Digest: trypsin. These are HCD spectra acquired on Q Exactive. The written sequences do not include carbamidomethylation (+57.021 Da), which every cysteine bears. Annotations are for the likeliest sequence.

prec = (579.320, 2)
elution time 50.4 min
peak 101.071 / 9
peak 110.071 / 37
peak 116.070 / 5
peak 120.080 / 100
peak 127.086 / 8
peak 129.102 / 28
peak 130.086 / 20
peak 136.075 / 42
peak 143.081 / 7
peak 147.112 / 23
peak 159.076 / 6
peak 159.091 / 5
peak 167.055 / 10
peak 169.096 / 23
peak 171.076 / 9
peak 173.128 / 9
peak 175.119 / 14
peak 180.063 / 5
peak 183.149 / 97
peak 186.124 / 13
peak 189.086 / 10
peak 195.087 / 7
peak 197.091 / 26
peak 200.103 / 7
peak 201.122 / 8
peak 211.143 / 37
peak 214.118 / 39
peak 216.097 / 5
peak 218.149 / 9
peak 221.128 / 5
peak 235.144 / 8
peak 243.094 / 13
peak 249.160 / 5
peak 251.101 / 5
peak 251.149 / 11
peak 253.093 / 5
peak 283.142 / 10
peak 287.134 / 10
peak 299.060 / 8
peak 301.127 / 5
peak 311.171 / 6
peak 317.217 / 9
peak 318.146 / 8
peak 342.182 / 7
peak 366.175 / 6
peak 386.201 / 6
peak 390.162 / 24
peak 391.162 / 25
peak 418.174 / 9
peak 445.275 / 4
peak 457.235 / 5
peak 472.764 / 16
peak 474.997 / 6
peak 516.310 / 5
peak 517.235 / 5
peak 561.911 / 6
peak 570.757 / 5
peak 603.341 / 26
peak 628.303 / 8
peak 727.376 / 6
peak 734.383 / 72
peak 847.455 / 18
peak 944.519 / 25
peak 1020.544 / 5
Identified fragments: y1+ 147.11, y2+ 218.15, y3+ 317.22, y4+ 445.28, y5+ 516.31, y6+ 603.34, y7+ 734.38, y9+ 944.52, y9++ 472.76, b2+ 214.12, b3+ 311.17, y1-H2O+ 129.10, y1-NH3+ 130.09, y2-NH3+ 201.12, b2-NH3+ 197.09, a2+ 186.12, internal SAQ 287.13, internal PIM 342.18, internal SAQV 386.20, internal MSAQ 418.17, imm(Q) 101.07
Peptide call: VNPIMSAQVAK - firm, 99%
Modified residues: none; Formula: C50H88N14O15S; Theoretical neutral mass: 1156.6274 Da; Intensity explained: 36%; Bond coverage: 9 of 10; Order not shown by the fragments: V1-N2